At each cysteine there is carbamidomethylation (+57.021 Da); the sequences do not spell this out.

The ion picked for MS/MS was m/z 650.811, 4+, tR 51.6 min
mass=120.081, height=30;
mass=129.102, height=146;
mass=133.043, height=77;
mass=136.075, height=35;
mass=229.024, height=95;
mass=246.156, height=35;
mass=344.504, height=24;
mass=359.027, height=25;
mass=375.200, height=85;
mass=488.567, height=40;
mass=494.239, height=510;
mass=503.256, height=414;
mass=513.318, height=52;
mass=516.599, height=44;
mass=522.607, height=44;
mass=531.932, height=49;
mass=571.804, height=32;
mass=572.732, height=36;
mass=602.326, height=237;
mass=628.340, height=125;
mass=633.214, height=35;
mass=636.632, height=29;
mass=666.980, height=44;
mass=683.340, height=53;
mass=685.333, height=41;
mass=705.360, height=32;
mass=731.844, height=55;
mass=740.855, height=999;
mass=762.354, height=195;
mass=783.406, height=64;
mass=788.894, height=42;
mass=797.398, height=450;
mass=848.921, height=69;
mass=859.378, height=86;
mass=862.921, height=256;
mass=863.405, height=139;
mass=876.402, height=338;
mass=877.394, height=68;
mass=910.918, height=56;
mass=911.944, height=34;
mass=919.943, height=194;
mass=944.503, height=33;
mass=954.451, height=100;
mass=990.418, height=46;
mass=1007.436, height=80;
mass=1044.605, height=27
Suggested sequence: KRIDDGHRLCNDLMNCVQERA
Estimated probability: 0.99
PTMs: only the fixed ones
Matched intensity: 78%
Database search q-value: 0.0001
Observed mass: 2599.215 Da
Residues whose order the peaks leave open: K1-D4, G6-N11, R20-A21
Matched peaks:
mass=120.081, height=30 = unknown;
mass=129.102, height=146 = unknown;
mass=133.043, height=77 = imm C(cam);
mass=136.075, height=35 = unknown;
mass=229.024, height=95 = unknown;
mass=246.156, height=35 = y2;
mass=344.504, height=24 = unknown;
mass=359.027, height=25 = unknown;
mass=375.200, height=85 = y3;
mass=488.567, height=40 = unknown;
mass=494.239, height=510 = b12 3+;
mass=503.256, height=414 = y4;
mass=513.318, height=52 = b4;
mass=516.599, height=44 = unknown;
mass=522.607, height=44 = unknown;
mass=531.932, height=49 = b13 3+;
mass=571.804, height=32 = unknown;
mass=572.732, height=36 = unknown;
mass=602.326, height=237 = y5;
mass=628.340, height=125 = b5;
mass=633.214, height=35 = unknown;
mass=636.632, height=29 = unknown;
mass=666.980, height=44 = b16 3+;
mass=683.340, height=53 = b11 2+;
mass=685.333, height=41 = unknown;
mass=705.360, height=32 = unknown;
mass=731.844, height=55 = b12-H2O 2+;
mass=740.855, height=999 = b12 2+;
mass=762.354, height=195 = y6;
mass=783.406, height=64 = unknown;
mass=788.894, height=42 = b13-NH3 2+;
mass=797.398, height=450 = b13 2+;
mass=848.921, height=69 = unknown;
mass=859.378, height=86 = y7-NH3;
mass=862.921, height=256 = b14 2+;
mass=863.405, height=139 = unknown;
mass=876.402, height=338 = y7;
mass=877.394, height=68 = unknown;
mass=910.918, height=56 = unknown;
mass=911.944, height=34 = unknown;
mass=919.943, height=194 = b15 2+;
mass=944.503, height=33 = unknown;
mass=954.451, height=100 = unknown;
mass=990.418, height=46 = y8-NH3;
mass=1007.436, height=80 = y8;
mass=1044.605, height=27 = unknown

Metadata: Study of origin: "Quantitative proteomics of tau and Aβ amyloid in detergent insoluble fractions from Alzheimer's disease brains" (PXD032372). The sample analysed here came from Homo sapiens. Sample conditions: material: frontal cortex; clinical group: Alzheimer's disease. Proteolysis: Lys-N. MS2 spectra: HCD, acquired on Orbitrap Eclipse.